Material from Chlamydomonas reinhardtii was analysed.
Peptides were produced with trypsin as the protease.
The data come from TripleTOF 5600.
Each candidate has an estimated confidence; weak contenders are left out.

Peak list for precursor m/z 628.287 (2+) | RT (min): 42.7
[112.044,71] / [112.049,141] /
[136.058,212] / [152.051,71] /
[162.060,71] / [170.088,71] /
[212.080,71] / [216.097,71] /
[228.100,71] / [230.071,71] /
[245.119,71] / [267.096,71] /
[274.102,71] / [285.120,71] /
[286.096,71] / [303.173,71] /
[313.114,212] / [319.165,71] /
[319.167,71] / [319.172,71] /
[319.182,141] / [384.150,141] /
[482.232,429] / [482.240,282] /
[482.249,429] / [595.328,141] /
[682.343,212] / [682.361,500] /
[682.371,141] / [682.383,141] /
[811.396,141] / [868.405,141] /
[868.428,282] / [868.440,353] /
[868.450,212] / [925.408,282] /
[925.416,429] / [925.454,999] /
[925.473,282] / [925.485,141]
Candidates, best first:
1. GDGTGGESIYGSR: firm
Calculated monoisotopic mass: 1254.5477 Da; Matched intensity: 31%; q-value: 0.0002; Taxon: Chlamydomonas reinhardtii; Neutral mass: 1254.559 Da
Assignments:
* 925.454 = y9
* 482.240 = y4
* 313.114 = b4-H2O
* 682.343 = y6
* 595.328 = y5
* 811.396 = y7
* 868.405 = y8
* 216.097 = internal GTG
* 274.102 = internal DGT
* 319.172 = y3